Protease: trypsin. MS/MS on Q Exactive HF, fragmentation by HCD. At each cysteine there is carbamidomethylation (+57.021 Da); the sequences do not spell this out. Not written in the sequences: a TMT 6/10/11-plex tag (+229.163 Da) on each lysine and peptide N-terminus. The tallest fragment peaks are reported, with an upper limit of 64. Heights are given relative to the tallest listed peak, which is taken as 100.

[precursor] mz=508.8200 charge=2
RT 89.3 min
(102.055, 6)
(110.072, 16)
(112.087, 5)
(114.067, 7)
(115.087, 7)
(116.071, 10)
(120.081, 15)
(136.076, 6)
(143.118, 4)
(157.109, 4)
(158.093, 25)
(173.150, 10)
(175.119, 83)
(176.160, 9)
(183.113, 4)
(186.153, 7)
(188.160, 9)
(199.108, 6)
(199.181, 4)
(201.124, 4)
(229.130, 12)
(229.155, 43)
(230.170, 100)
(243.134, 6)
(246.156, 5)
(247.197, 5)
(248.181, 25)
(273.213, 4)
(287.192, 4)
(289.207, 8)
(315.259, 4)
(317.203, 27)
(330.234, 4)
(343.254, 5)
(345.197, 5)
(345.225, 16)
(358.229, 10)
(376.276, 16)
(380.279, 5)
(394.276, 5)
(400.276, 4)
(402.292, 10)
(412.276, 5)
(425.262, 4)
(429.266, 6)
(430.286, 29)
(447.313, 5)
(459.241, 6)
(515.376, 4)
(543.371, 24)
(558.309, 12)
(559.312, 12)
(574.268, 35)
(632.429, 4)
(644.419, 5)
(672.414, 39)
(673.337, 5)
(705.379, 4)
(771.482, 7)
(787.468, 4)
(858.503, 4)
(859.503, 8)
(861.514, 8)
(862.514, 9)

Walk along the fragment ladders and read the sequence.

The 2+ precursor at m/z 508.8200 corresponds to a neutral mass of 1015.625 Da.

y series, read from the C-terminus, starting from water plus a proton (19.018):
y1 175.119: +156.101 = R
y2 246.156: +71.037 = A
y3 345.225: +99.069 = V
From the last y ion to the intact peptide (MH+): 671.41 = an unassigned stretch

b ions: N-terminus first, starting mass one proton (1.007):
b1 317.203: +316.196 = S with the terminal +229.16
b2 430.286: +113.083 = L/I
b3 543.371: +113.085 = L/I
b4 672.414: +129.043 = E
b5 771.482: +99.068 = V
From the last b ion up to MH+ less water: 227.14 = a gap that could be A + R, or L/I + N, or Q + V

SLLEVAR is the matched peptide, and its calculated mass is 1015.623 Da. Note that the steps do not separate L from I.

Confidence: very high, 99%
Annotated peaks: 102.055 (imm(E)), 112.087 (imm(R-NH3)), 157.109 (y1-H2O), 158.093 (y1-NH3), 175.119 (y1), 229.130 (y2-NH3), 230.170 (cleaved tag), 246.156 (y2), 289.207 (a1), 317.203 (b1), 345.225 (y3), 402.292 (a2), 412.276 (b2-H2O), 430.286 (b2), 515.376 (a3), 543.371 (b3), 644.419 (a4), 672.414 (b4), 771.482 (b5)